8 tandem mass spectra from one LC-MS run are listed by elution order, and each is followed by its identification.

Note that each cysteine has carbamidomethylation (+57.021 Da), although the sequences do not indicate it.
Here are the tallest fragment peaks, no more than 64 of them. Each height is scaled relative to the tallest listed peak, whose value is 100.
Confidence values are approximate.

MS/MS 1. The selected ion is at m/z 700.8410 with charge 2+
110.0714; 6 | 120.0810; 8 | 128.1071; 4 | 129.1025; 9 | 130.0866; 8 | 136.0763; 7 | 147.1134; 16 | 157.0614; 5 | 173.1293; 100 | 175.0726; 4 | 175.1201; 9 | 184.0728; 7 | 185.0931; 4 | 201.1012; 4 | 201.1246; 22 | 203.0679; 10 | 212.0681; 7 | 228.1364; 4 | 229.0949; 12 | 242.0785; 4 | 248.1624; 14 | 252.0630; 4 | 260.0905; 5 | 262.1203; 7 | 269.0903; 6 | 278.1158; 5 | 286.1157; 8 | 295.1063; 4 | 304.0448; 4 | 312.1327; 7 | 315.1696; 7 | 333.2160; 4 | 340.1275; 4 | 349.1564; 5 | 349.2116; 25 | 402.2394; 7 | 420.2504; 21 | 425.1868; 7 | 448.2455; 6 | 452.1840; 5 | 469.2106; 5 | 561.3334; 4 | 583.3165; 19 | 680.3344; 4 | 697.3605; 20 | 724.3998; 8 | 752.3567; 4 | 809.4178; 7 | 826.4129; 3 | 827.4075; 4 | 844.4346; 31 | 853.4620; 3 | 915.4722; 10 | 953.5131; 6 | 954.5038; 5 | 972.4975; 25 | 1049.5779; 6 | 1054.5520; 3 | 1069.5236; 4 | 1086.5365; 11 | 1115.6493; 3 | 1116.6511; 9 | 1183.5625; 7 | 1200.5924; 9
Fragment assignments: y1+ +K = 147.1134 | y2+ +T = 248.1624 | y3+ +T = 349.2116 | y4+ +A = 420.2504 | y5+ +Y = 583.3165 | y6+ +N = 697.3605 | y7+ +F = 844.4346 | y8+ +A = 915.4722 | y9+ +G = 972.4975 | y10+ +N = 1086.5365 | y11+ +N = 1200.5924 | b2+ +SL = 201.1246 | b3+ +N = 315.1696 | y1-H2O+ = 129.1025 | y1-NH3+ = 130.0866 | y4-H2O+ = 402.2394 | y6-NH3+ = 680.3344 | y7-H2O+ = 826.4129 | y7-NH3+ = 827.4075 | y10-NH3+ = 1069.5236 | y11-NH3+ = 1183.5625 | b5-NH3+ = 469.2106 | a2+ = 173.1293 | internal NN-CO = 201.1012 | internal LN = 228.1364 | internal NN = 229.0949 | internal FN = 262.1203 | internal NY = 278.1158 | internal NNG = 286.1157 | internal NYA = 349.1564 | internal FNY = 425.1868 | immonium F = 120.0810 | immonium Y = 136.0763
Sequence: SLNNGAFNYATTK (confident)
Bonds covered: 11 of 12; Precursor neutral mass: 1399.667 Da

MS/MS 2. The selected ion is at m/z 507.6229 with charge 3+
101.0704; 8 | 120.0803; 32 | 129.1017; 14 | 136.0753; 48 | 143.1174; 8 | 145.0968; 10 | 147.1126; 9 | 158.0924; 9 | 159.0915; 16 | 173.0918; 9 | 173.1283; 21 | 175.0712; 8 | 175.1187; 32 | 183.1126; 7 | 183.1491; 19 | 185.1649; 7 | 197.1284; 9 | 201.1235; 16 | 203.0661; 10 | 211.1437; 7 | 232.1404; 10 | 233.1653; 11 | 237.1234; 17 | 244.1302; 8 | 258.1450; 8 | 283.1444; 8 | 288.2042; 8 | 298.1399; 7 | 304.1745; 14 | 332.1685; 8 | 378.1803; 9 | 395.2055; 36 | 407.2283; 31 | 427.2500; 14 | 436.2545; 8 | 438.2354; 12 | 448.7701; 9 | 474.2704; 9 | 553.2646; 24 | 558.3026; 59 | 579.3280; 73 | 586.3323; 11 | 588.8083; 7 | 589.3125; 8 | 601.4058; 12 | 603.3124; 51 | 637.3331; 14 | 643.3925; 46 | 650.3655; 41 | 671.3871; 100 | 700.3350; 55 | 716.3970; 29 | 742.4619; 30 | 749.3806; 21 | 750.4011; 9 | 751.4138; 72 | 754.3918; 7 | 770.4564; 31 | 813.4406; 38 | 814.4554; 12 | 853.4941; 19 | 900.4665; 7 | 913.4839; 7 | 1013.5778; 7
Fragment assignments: y1+ +R = 175.1187 | y2+ +G = 232.1404 | y3+ +Y = 395.2055 | y5+ +AL = 579.3280 | y6+ +A = 650.3655 | y7+ +T = 751.4138 | b6+ = 558.3026 | b7+ +L = 671.3871 | b8+ +V = 770.4564 | b9++ +T = 436.2545 | b11+ +AA = 1013.5778 | y1-NH3+ = 158.0924 | y3-NH3+ = 378.1803 | y12-NH3++ = 589.3125 | b9-H2O+ = 853.4941 | b9-H2O++ = 427.2500 | a7+ = 643.3925 | a8+ = 742.4619 | internal TA-CO = 145.0968 | internal TA = 173.0918 | internal LS-CO = 173.1283 | internal SS = 175.0712 | internal LS-H2O = 183.1126 | internal LS = 201.1235 | internal TAA = 244.1302 | internal GLS = 258.1450 | immonium Y = 136.0753
Sequence: RGLSSGLVTAALYGR (confident)
Bonds covered: 9 of 14; Precursor neutral mass: 1519.847 Da

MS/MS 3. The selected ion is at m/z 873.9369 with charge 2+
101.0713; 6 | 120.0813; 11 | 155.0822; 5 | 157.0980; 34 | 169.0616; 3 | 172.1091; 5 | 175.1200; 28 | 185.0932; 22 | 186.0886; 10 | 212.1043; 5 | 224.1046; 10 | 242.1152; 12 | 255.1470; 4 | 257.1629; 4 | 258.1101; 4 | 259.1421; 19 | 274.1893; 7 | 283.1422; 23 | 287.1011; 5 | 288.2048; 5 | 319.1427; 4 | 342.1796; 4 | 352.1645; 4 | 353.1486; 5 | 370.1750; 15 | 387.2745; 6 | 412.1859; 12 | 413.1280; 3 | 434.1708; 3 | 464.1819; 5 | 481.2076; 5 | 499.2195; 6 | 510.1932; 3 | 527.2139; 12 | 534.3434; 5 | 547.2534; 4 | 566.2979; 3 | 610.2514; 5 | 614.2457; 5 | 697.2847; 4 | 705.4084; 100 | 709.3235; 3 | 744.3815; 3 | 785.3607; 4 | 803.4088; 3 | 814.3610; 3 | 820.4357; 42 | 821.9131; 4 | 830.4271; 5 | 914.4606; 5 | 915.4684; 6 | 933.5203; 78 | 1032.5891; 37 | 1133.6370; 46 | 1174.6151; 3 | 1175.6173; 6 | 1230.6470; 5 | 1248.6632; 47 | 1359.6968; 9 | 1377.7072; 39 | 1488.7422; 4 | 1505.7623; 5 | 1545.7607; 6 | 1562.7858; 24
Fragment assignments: y1+ +R = 175.1200 | y2+ +V = 274.1893 | y3+ +I = 387.2745 | y4+ +F = 534.3434 | y6+ +GN = 705.4084 | y7+ +D = 820.4357 | y8+ +L = 933.5203 | y9+ +V = 1032.5891 | y10+ +T = 1133.6370 | y11+ +D = 1248.6632 | y12+ +E = 1377.7072 | y13+ +Q = 1505.7623 | y14+ +G = 1562.7858 | y15++ +P = 830.4271 | b2+ +SP = 185.0932 | b3+ +G = 242.1152 | b4+ +Q = 370.1750 | b5+ +E = 499.2195 | b6+ +D = 614.2457 | b8+ +TV = 814.3610 | y2-NH3+ = 257.1629 | y7-NH3+ = 803.4088 | y11-H2O+ = 1230.6470 | y12-H2O+ = 1359.6968 | y13-NH3+ = 1488.7422 | y13-H2O++ = 744.3815 | y14-NH3+ = 1545.7607 | y15-NH3++ = 821.9131 | b3-H2O+ = 224.1046 | b4-H2O+ = 352.1645 | b4-NH3+ = 353.1486 | b5-H2O+ = 481.2076 | b7-H2O+ = 697.2847 | a2+ = 157.0980 | a4+ = 342.1796 | internal PG = 155.0822 | internal GQ = 186.0886 | internal QE = 258.1101 | internal PGQ = 283.1422 | internal DGN = 287.1011 | internal GNF = 319.1427 | internal PGQE = 412.1859 | internal DGNF = 434.1708 | internal PGQED = 527.2139 | immonium Q = 101.0713 | immonium F = 120.0813
Sequence: SPGQEDTVLDGNFIVR (confident)
Bonds covered: 14 of 15; Precursor neutral mass: 1745.859 Da

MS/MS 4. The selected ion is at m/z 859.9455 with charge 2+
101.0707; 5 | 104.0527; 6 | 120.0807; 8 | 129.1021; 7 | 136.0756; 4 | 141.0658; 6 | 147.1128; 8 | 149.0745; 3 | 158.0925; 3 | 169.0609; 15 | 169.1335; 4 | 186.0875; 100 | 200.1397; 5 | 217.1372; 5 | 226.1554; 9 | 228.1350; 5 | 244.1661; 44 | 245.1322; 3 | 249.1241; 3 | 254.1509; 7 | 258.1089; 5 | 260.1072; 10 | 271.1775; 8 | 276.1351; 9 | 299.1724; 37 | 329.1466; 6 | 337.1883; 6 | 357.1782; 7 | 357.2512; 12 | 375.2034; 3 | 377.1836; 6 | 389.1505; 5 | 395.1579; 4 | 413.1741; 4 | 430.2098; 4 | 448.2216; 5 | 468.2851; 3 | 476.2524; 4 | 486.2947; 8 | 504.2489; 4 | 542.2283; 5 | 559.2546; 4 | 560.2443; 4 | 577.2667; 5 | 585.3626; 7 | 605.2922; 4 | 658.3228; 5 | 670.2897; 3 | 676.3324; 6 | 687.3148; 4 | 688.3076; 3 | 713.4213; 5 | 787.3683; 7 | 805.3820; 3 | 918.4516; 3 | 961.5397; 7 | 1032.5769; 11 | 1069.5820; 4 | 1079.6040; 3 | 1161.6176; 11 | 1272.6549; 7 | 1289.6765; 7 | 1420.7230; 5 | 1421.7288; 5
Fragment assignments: y1+ +K = 147.1128 | y2+ +P = 244.1661 | y3+ +L = 357.2512 | y4+ +E = 486.2947 | y5+ +V = 585.3626 | y6+ +Q = 713.4213 | y8+ +TF = 961.5397 | y9+ +A = 1032.5769 | y10+ +E = 1161.6176 | y11+ +Q = 1289.6765 | y12+ +M = 1420.7230 | b2+ +AN = 186.0875 | b3+ +I = 299.1724 | b4+ +M = 430.2098 | b6+ +QE = 687.3148 | y1-H2O+ = 129.1021 | y2-H2O+ = 226.1554 | y4-H2O+ = 468.2851 | y11-NH3+ = 1272.6549 | b2-NH3+ = 169.0609 | b6-NH3+ = 670.2897 | a2+ = 158.0925 | a3+ = 271.1775 | internal NI-CO = 200.1397 | internal IM-CO = 217.1372 | internal NI = 228.1350 | internal IM = 245.1322 | internal TF = 249.1241 | internal QE = 258.1089 | internal MQ = 260.1072 | internal FQ = 276.1351 | internal QEA = 329.1466 | internal QVE = 357.1782 | internal FQV = 375.2034 | internal TFQ = 377.1836 | internal MQE = 389.1505 | internal ATFQ = 448.2216 | internal TFQV = 476.2524 | internal FQVE = 504.2489 | immonium Q = 101.0707 | immonium M = 104.0527 | immonium F = 120.0807 | y12+ iso1 = 1421.7288
Sequence: ANIMQEATFQVELPK (confident)
Bonds covered: 12 of 14; Precursor neutral mass: 1717.876 Da

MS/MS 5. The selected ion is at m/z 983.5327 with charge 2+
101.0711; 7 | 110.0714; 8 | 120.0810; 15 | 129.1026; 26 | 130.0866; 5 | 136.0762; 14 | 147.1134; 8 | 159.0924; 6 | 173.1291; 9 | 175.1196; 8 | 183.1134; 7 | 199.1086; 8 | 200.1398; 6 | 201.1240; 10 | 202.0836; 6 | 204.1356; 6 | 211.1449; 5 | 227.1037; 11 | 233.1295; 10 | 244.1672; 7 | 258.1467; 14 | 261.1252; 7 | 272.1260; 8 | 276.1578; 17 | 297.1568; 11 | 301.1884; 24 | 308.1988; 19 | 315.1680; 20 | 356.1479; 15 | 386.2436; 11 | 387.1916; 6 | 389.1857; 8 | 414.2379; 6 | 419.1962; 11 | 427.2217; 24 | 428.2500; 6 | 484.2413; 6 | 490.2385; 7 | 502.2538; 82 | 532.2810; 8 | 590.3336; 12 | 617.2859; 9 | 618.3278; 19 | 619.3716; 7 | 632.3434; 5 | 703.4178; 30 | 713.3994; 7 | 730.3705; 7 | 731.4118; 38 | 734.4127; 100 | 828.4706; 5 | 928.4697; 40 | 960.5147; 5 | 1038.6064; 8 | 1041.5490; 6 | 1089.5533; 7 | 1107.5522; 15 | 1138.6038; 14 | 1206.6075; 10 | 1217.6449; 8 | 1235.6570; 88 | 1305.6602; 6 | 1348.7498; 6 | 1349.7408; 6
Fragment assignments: y1+ +K = 147.1134 | y2+ +E = 276.1578 | y4+ +PE = 502.2538 | y5+ +D = 617.2859 | y6+ +L = 730.3705 | y8+ +PT = 928.4697 | y9+ +L = 1041.5490 | y10+ +P = 1138.6038 | y11+ +P = 1235.6570 | y12+ +L = 1348.7498 | b2+ +KA = 200.1398 | b3+ +D = 315.1680 | b4+ +V = 414.2379 | b6+ +GF = 618.3278 | b7+ +L = 731.4118 | b8+ +P = 828.4706 | b10+ +PL = 1038.6064 | y1-H2O+ = 129.1026 | y1-NH3+ = 130.0866 | y2-H2O+ = 258.1467 | y3-H2O+ = 387.1916 | y4-H2O+ = 484.2413 | y11-H2O+ = 1217.6449 | b2-NH3+ = 183.1134 | b3-H2O+ = 297.1568 | b7-H2O+ = 713.3994 | a4+ = 386.2436 | a6+ = 590.3336 | a7+ = 703.4178 | internal PT = 199.1086 | internal LP = 211.1449 | internal PE = 227.1037 | internal DVG = 272.1260 | internal LPP = 308.1988 | internal PEE = 356.1479 | internal DVGF = 419.1962 | internal PTLD = 427.2217 | immonium F = 120.0810
Sequence: KADVGFLPPLPTLDPEEK (confident)
Bonds covered: 13 of 17; Precursor neutral mass: 1965.051 Da

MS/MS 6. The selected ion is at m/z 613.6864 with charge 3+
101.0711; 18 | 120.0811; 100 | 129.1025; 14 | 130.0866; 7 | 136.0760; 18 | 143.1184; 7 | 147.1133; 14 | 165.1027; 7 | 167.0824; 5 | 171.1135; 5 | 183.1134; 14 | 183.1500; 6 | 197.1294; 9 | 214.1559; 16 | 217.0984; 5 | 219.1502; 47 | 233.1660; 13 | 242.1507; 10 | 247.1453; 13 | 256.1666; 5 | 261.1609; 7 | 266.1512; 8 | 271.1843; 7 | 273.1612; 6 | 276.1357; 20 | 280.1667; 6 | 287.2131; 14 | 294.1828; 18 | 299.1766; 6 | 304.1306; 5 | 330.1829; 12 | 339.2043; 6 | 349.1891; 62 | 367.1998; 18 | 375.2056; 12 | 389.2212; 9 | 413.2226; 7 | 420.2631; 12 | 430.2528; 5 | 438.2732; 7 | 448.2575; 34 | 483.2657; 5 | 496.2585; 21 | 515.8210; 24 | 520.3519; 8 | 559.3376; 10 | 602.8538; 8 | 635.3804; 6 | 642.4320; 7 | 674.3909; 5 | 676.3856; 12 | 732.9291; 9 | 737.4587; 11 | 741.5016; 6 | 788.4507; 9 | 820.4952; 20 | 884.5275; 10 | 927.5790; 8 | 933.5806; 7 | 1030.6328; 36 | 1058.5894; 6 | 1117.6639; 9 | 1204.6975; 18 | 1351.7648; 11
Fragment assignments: y1+ +K = 147.1133 | y2+ +F = 294.1828 | y4+ +LL = 520.3519 | y5+ +D = 635.3804 | y7+ +GK = 820.4952 | y8+ +L = 933.5806 | y9+ +P = 1030.6328 | y9++ = 515.8210 | y10+ +S = 1117.6639 | y10++ = 559.3376 | y11+ +S = 1204.6975 | y11++ = 602.8538 | y12+ +F = 1351.7648 | y12++ = 676.3856 | y13++ +L = 732.9291 | b2+ +VF = 247.1453 | b3+ +Q = 375.2056 | y1-H2O+ = 129.1025 | y1-NH3+ = 130.0866 | y14-NH3++ = 788.4507 | a2+ = 219.1502 | internal LG-CO = 143.1184 | internal LG = 171.1135 | internal QL-CO = 214.1559 | internal LF-CO = 233.1660 | internal QL = 242.1507 | internal LF = 261.1609 | internal FQ = 276.1357 | internal FQL = 389.2212 | immonium Q = 101.0711 | immonium F = 120.0811
Sequence: VFQLFSSPLGKDLLFK (confident)
Bonds covered: 12 of 15; Precursor neutral mass: 1838.037 Da

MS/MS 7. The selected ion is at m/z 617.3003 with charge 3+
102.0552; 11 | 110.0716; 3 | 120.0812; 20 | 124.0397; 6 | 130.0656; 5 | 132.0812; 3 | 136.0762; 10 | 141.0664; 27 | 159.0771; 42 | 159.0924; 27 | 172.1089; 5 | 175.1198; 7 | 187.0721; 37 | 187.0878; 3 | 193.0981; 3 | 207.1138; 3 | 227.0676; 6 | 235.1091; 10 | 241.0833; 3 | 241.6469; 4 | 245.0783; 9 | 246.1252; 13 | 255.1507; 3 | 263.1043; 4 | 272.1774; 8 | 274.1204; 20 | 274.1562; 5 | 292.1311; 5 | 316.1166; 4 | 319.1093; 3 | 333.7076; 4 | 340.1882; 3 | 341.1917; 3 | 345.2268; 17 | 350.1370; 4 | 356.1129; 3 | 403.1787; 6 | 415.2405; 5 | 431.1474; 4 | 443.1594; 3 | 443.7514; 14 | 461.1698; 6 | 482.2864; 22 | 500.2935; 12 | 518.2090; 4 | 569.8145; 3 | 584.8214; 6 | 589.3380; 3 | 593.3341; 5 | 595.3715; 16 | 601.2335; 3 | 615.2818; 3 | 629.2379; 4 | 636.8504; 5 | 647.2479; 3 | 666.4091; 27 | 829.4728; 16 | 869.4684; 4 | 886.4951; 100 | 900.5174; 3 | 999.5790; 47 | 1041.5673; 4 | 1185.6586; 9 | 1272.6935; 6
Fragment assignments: y1+ +R = 175.1198 | y3+ +GL = 345.2268 | y4+ +H = 482.2864 | y4++ = 241.6469 | y5+ +L = 595.3715 | y6+ +A = 666.4091 | y6++ = 333.7076 | y7+ +Y = 829.4728 | y7++ = 415.2405 | y8+ +G = 886.4951 | y8++ = 443.7514 | y9+ +L = 999.5790 | y9++ = 500.2935 | y10+ +W = 1185.6586 | y10++ = 593.3341 | y11+ +S = 1272.6935 | y11++ = 636.8504 | b2+ +GE = 187.0721 | b3+ +E = 316.1166 | b4+ +D = 431.1474 | y8-NH3+ = 869.4684 | y10-NH3++ = 584.8214 | a2+ = 159.0771 | internal FS-CO = 207.1138 | internal ED-H2O = 227.0676 | internal FS = 235.1091 | internal ED = 245.0783 | internal SW-CO = 246.1252 | internal DF = 263.1043 | internal SW = 274.1204 | internal GYA = 292.1311 | internal DFS = 350.1370 | immonium E = 102.0552 | immonium H = 110.0716 | immonium F = 120.0812 | immonium Y = 136.0762 | immonium W = 159.0924
Sequence: GEEDFSWLGYALHGLR (confident)
Bonds covered: 13 of 15; Precursor neutral mass: 1848.879 Da

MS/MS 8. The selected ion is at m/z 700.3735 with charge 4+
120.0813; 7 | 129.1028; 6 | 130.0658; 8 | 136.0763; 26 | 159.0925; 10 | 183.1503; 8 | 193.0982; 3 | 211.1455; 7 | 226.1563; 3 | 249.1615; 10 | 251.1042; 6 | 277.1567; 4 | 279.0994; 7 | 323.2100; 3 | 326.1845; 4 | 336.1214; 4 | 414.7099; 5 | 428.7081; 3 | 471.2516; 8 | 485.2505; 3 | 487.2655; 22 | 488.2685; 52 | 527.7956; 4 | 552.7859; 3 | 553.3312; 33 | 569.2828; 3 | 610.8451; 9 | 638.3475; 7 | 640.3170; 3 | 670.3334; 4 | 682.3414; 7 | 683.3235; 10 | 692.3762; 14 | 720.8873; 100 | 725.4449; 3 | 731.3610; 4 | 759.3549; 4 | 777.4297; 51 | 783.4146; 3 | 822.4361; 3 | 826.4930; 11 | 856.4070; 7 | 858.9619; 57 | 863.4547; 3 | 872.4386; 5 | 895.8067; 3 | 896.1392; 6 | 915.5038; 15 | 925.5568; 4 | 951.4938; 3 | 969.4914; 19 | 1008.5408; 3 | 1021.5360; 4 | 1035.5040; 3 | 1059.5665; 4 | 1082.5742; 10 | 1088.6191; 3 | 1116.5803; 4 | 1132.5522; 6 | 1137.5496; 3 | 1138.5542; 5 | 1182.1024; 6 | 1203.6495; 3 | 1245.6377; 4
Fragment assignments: y9++ = 553.3312 | y10++ +D = 610.8451 | y11++ +Y = 692.3762 | y12++ +G = 720.8873 | y13++ +L = 777.4297 | y14++ +Y = 858.9619 | y15++ +L = 915.5038 | y16++ +W = 1008.5408 | y18++ +DT = 1116.5803 | y19++ +M = 1182.1024 | y21+++ +PK = 863.4547 | y22+++ +P = 895.8067 | b2+ +IP = 211.1455 | b7+ = 783.4146 | b8+ +W = 969.4914 | b8++ = 485.2505 | b9+ +L = 1082.5742 | b10+ +Y = 1245.6377 | y6-NH3+ = 725.4449 | y7-NH3+ = 826.4930 | y8-NH3+ = 925.5568 | y9-NH3+ = 1088.6191 | y10-NH3+ = 1203.6495 | a2+ = 183.1503 | internal PK = 226.1563 | internal LY-CO = 249.1615 | internal YD-CO = 251.1042 | internal LY = 277.1567 | internal YD = 279.0994 | internal PPK = 323.2100 | internal GYD = 336.1214 | internal PKMDTW = 759.3549 | immonium Y = 136.0763 | immonium W = 159.0925 | y22+++ iso1 = 896.1392
Sequence: IPPKMDTWLYLGYDYVTALRNLR (confident)
Bonds covered: 12 of 22; Precursor neutral mass: 2797.465 Da

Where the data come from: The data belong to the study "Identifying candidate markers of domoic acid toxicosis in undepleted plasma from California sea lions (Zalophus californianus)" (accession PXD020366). Origin (species): Zalophus californianus. Recorded for this sample: material: plasma, undepleted. Peptides were produced with trypsin as the protease. The data come from Orbitrap Fusion Lumos.